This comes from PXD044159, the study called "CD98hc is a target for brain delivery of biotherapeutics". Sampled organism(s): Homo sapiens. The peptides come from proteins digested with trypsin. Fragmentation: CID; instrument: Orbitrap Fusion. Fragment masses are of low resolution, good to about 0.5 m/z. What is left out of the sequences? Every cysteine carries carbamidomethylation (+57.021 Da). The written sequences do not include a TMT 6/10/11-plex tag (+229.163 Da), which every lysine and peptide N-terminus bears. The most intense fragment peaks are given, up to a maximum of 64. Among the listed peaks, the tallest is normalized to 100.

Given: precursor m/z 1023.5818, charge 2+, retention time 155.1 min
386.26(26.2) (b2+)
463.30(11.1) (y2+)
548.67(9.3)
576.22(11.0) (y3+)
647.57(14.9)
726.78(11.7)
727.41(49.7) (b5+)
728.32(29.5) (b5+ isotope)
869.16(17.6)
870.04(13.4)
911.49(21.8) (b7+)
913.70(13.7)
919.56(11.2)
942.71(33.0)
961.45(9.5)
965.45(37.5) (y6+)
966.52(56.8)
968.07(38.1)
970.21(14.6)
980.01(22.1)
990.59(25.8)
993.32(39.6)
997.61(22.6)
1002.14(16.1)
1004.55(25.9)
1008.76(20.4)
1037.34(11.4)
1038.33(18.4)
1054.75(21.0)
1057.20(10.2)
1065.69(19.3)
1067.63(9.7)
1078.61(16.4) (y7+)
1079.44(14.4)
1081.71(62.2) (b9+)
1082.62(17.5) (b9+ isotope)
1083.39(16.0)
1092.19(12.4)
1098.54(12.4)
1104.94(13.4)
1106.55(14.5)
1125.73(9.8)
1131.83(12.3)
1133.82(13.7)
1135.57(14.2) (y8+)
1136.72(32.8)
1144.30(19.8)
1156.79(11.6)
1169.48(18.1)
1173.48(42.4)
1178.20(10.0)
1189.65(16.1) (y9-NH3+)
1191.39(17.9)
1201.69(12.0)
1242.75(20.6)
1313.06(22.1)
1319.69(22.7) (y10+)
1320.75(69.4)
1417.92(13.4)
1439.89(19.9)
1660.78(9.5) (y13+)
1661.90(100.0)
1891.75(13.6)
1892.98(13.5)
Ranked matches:
* GVPEDLAGLPEYLSK [very high]
Modifications: only the fixed ones
Formula: C88[13C]8H154N18[15N]2O28
Bond coverage: 7 of 14
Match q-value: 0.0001
Source protein: Transient receptor potential cation channel subfamily V member 2 (TRPV2, Q9Y5S1)
Protein positions: 86-100
Taxon: Homo sapiens
Neutral mass: 2045.149 Da